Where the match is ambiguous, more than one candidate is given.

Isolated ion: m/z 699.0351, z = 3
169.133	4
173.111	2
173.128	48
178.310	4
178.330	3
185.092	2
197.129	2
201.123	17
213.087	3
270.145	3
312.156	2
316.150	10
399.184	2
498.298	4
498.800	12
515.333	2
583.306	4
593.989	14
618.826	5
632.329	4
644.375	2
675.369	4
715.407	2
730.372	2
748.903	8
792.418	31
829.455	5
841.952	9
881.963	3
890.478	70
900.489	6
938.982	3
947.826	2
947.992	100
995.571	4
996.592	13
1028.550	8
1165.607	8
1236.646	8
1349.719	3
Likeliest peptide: TVDPVSFIAHQANAEINIR
Match confidence: high, 99%
Alternatives: nothing close
Modifications: none | Molecular formula: C92H147N27O29 | Theoretical neutral mass: 2094.0858 Da | Share of listed intensity explained: 90% | Bonds covered: 14 of 18 | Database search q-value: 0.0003 | Species: Rhodotorula toruloides | Stretches of unproven order: T1-V2, I16-R19
Annotation: 169.133 is int(PV-CO), 173.128 is a2, 185.092 is int(DP-CO), 197.129 is int(PV), 201.123 is b2, 213.087 is int(DP), 312.156 is int(VDP), 316.150 is b3, 399.184 is int(DPVS), 498.298 is y4-NH3, 515.333 is y4, 583.306 is y10++, 593.989 is y16+++, 618.826 is y11++, 632.329 is y17+++, 644.375 is y5, 675.369 is y12++, 715.407 is y6, 748.903 is y13++, 792.418 is y14++, 829.455 is y7, 841.952 is y15++, 881.963 is y16-NH3++, 890.478 is y16++, 900.489 is y8, 938.982 is y17-H2O++, 947.992 is y17++, 1028.550 is y9, 1165.607 is y10, 1236.646 is y11, 1349.719 is y12

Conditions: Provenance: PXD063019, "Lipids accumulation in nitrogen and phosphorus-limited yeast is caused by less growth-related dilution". Species in the dataset: Yarrowia lipolytica and Rhodotorula toruloides. Recorded for this sample: strain: IFO0880; material: cells; method: label-free data-dependent acquisition, Orbitrap Fusion Lumos. For digestion, trypsin was used. Fragmentation type: HCD.